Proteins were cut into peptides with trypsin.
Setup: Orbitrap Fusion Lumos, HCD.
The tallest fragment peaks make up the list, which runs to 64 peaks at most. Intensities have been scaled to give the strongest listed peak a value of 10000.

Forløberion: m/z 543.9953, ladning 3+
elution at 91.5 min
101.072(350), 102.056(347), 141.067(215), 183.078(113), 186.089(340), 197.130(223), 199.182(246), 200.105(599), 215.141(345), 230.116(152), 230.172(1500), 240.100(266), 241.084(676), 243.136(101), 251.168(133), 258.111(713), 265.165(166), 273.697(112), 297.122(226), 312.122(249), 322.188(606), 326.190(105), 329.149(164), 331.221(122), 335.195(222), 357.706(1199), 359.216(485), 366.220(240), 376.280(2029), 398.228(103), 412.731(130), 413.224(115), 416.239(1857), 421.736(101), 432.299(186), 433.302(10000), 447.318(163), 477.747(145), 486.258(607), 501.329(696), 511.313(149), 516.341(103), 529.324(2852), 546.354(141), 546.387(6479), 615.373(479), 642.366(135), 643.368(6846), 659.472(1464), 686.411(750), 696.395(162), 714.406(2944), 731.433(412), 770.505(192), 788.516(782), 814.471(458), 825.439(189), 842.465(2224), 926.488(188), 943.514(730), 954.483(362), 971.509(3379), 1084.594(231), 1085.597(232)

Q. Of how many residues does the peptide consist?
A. Peptide length = 11 residues.

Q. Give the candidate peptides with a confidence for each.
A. {"(tmt)-EGLNAQEILGK(tmt)": 0.99}

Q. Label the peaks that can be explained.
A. [(376.280, "y(1)"), (433.302, "y(2)"), (546.387, "y(3)"), (273.697, "y(3)^2"), (659.472, "y(4)"), (788.516, "y(5)"), (359.216, "b(1)"), (416.239, "b(2)"), (529.324, "b(3)"), (643.368, "b(4)"), (714.406, "b(5)"), (842.465, "b(6)"), (971.509, "b(7)"), (1084.594, "b(8)"), (770.505, "y(5)-H2O"), (398.228, "b(2)-H2O"), (511.313, "b(3)-H2O"), (696.395, "b(5)-H2O"), (825.439, "b(6)-NH3"), (954.483, "b(7)-NH3"), (331.221, "a(1)"), (501.329, "a(3)"), (615.373, "a(4)"), (686.411, "a(5)"), (814.471, "a(6)"), (943.514, "a(7)"), (186.089, "int(NA)"), (200.105, "int(AQ)"), (215.141, "int(EI-CO)"), (230.116, "int(QE-CO)"), (240.100, "int(QE-H2O)"), (243.136, "int(EI)"), (258.111, "int(QE)"), (329.149, "int(AQE)"), (101.072, "imm. Q"), (102.056, "imm. E"), (230.172, "whole tag"), (1085.597, "b(8) isotope")]

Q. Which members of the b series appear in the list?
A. b1, b2, b3, b4, b5, b6, b7 and b8.

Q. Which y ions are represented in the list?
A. y1, y2, y3, y4 and y5.

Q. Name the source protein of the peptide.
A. DegV family protein (Dhaf_2801, B8FXA6), residues 137 to 147.

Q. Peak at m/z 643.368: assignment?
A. The peak at m/z 643.368 is the ion b(4), which here means the first 4 residues (EGLN), charge 1+.